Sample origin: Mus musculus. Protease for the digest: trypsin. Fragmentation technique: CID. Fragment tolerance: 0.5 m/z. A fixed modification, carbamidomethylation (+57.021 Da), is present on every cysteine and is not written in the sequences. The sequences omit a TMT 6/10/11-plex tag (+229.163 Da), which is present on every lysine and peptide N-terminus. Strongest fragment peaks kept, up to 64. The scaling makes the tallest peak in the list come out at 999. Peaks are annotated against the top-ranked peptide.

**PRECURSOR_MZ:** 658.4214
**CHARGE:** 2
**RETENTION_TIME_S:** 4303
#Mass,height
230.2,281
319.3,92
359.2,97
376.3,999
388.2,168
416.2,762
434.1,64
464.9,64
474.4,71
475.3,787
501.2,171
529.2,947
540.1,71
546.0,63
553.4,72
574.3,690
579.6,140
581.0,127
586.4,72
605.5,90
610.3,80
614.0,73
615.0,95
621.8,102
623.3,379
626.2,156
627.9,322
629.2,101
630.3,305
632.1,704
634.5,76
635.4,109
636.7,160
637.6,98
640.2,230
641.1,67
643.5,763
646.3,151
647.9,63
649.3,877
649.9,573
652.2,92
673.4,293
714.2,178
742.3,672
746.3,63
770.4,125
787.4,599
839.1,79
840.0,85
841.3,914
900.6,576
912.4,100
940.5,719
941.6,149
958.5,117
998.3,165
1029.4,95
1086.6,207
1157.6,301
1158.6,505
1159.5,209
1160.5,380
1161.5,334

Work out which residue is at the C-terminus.
K (lysine).

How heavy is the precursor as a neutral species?
Taking the proton mass 1.00728 off the m/z and then multiplying by 2 gives 1314.828 Da.

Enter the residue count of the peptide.
Residue count: 8.

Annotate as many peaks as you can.
359.2 y1-NH3, 376.3 y1, 388.2 a2, 416.2 b2, 475.3 y2, 501.2 a3, 529.2 b3, 574.3 y3, 626.2 b4-NH3, 643.5 b4, 649.3 prec-H2O++, 673.4 y4, 742.3 b5, 770.4 y5-NH3, 787.4 y5, 841.3 b6, 900.6 y6, 940.5 b7, 941.6 b7 isotope, 1029.4 y7

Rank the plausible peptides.
GEINVVVK (confidence 0.99)

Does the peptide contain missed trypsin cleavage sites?
No, none.

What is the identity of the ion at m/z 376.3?
m/z 376.3, ion y1, the last residue (K), charge 1+.

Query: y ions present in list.
y1, y2, y3, y4, y5, y6 and y7.